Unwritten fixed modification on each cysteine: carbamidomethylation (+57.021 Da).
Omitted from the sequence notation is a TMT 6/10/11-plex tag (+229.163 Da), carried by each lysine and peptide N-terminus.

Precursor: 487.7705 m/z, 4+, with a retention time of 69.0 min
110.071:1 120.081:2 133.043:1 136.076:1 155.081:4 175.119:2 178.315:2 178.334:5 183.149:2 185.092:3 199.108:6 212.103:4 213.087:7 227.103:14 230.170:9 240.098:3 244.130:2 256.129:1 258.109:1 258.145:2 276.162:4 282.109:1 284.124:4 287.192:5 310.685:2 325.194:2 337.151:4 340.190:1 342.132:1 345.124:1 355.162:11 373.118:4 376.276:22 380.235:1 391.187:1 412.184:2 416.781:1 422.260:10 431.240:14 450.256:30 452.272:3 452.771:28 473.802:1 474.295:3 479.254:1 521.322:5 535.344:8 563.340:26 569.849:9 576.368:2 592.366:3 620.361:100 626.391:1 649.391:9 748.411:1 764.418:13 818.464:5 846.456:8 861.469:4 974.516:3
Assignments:
  133.04 immonium C(cam)
  136.08 immonium Y
  155.08 internal-GP
  185.09 internal-PD-CO
  199.11 internal-PE-CO
  213.09 internal-PD
  227.10 internal-PE
  230.17 whole tag
  240.10 internal-EQ-H2O
  258.11 internal-EQ
  284.12 internal-GPE
  287.19 b1
  337.15 internal-PEQ-H2O
  355.16 internal-PEQ
  373.12 internal-PDC
  376.28 y1
  412.18 internal-GPEQ
  422.26 a2
  431.24 y5++
  450.26 b2
  535.34 a3
  563.34 b3
  592.37 a4
  620.36 b4
  649.39 y3
  764.42 y4
  818.46 a6
  846.46 b6
  861.47 y5
  974.52 b7
Assignment: GYLGPEQLPDCLK
Confidence: 99%
Modified residues: only the fixed ones
Formula: C82[13C]8H144N18[15N]2O25S
Share of listed intensity explained: 78%
Cleavages seen: 10 of 12
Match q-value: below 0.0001
Source protein: Malate dehydrogenase, mitochondrial (MDH2, P40926)
Protein's organism: Homo sapiens

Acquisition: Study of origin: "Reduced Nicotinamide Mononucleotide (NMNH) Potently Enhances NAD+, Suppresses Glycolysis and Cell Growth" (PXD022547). Material from Homo sapiens was analysed. Conditions of this sample: material: cultured cells. The digestion used trypsin. The instrument was Orbitrap Fusion Lumos, and the fragmentation method was HCD.